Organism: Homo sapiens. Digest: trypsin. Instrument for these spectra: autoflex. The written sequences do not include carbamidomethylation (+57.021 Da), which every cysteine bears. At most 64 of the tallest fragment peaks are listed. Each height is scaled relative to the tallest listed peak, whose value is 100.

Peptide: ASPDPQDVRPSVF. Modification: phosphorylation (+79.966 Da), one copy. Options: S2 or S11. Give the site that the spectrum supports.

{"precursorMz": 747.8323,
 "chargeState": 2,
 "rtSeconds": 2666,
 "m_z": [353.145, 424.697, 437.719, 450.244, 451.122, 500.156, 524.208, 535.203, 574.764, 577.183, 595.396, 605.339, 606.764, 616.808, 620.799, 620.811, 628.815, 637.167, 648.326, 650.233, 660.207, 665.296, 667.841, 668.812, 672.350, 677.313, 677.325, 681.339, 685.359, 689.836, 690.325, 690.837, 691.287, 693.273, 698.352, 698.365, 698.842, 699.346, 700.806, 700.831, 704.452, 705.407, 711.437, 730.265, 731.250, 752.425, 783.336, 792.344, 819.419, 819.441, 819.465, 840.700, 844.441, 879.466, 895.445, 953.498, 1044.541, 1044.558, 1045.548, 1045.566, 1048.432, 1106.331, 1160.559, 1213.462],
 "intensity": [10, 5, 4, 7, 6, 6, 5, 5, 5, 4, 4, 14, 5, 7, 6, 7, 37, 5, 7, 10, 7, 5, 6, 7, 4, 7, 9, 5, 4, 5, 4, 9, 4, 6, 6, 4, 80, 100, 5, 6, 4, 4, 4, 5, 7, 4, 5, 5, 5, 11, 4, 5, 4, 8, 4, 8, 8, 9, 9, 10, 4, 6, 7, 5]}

There is a fit between y5 at 605.339, y11²⁺ at 628.815 and y7 at 819.441 and S2, and none between y5 at 605.339, y11²⁺ at 628.815 and y7 at 819.441 and S11. The residue carrying it is S2: AS[Phospho]PDPQDVRPSVF.

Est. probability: 0.98
Fragment annotation: 699.346 -> parent-H3PO4²⁺ iso1, 698.842 -> parent-H3PO4²⁺, 628.815 -> y11²⁺, 605.339 -> y5, 819.441 -> y7, 353.145 -> b4-H3PO4, 1045.548 -> y9 iso1, 1044.541 -> y9, 451.122 -> b4, 693.273 -> b7-H3PO4, 792.344 -> b8-H3PO4, 665.296 -> b12²⁺